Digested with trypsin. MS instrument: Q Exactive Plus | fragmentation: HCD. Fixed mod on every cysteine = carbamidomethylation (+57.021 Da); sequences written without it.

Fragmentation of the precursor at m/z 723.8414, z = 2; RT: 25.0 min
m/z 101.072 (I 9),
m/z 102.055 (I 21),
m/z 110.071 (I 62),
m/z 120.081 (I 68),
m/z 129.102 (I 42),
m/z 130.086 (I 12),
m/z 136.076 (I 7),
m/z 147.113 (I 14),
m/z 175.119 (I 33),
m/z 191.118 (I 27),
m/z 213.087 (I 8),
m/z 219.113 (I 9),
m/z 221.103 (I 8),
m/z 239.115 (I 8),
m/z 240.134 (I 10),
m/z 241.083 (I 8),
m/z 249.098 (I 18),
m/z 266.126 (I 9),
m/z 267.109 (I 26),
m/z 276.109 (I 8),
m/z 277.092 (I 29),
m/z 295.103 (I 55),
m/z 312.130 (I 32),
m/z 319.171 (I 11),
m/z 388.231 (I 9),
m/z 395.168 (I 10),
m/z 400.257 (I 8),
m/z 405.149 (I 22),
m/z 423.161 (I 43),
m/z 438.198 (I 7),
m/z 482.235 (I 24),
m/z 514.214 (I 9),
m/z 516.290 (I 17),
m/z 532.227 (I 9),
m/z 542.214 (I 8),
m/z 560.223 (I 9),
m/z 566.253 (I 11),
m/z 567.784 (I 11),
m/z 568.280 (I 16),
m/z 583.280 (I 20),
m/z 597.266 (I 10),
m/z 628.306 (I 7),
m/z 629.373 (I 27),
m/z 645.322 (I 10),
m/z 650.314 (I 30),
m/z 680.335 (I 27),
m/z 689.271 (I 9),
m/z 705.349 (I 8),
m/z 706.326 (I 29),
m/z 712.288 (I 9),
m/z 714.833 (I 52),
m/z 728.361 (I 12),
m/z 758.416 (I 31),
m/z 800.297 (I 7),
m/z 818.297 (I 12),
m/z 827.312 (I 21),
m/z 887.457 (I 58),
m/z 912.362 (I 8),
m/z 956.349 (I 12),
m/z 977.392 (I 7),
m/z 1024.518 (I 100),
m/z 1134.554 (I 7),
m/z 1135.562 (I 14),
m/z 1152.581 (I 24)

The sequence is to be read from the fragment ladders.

Taking the precursor at m/z 723.8414 with its charge of 2+, we get a neutral mass of 1445.668 Da.

The y-ion series, read from the C-terminus, with a start of 19.018 (water plus a proton):
y1 175.119: +156.101 = R
y3 388.231: +213.112 = a gap that fits G + R, or N + V (order open)
y4 516.290: +128.059 = Q
y5 629.373: +113.083 = L/I
y6 758.416: +129.043 = E
y7 887.457: +129.041 = E
y8 1024.518: +137.061 = H
y9 1152.581: +128.063 = Q
Subtracting the last y ion from MH+: 294.09 = a gap that fits F + M(+15.99), or M + Y (order open)

Beginning at a proton (1.007), read the b ions from the N-terminus:
b2 295.103: +294.096 = a gap that fits F + M(+15.99), or M + Y (order open)
b3 423.161: +128.058 = Q
b4 560.223: +137.062 = H
b5 689.271: +129.048 = E
b6 818.297: +129.026 = E

Combined: <gap 294.096>QHEELQ<gap 213.112>R. These steps give only the mass of each gap. L stands for leucine or isoleucine, which have the same mass.

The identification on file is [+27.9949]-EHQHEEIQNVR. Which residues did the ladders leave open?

[+27.9949]-EH accounts for the 294.096 gap (calc. 294.096).
NV accounts for the 213.112 gap (calc. 213.111).
Its calculated mass is 1445.665 Da, and the precursor gives 1445.668.

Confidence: fairly confident, 85%
Peak labels: {"1024.518": "y(8)", "110.071": "immonium H", "887.457": "y(7)", "295.103": "b(2)", "714.833": "p-18^2+", "423.161": "b(3)", "175.119": "y(1)", "758.416": "y(6)", "277.092": "b(2)-18", "629.373": "y(5)", "267.109": "a(2)", "1152.581": "y(9)", "405.149": "b(3)-18", "102.055": "immonium E", "516.290": "y(4)", "568.280": "y(9)-17^2+", "1135.562": "y(9)-17", "818.297": "b(6)", "567.784": "y(9)-18^2+", "645.322": "y(10)^2+", "395.168": "a(3)", "560.223": "b(4)", "689.271": "b(5)", "101.072": "immonium Q", "266.126": "int. HQ", "532.227": "a(4)", "388.231": "y(3)", "542.214": "b(4)-18", "1134.554": "y(9)-18", "800.297": "b(6)-18"}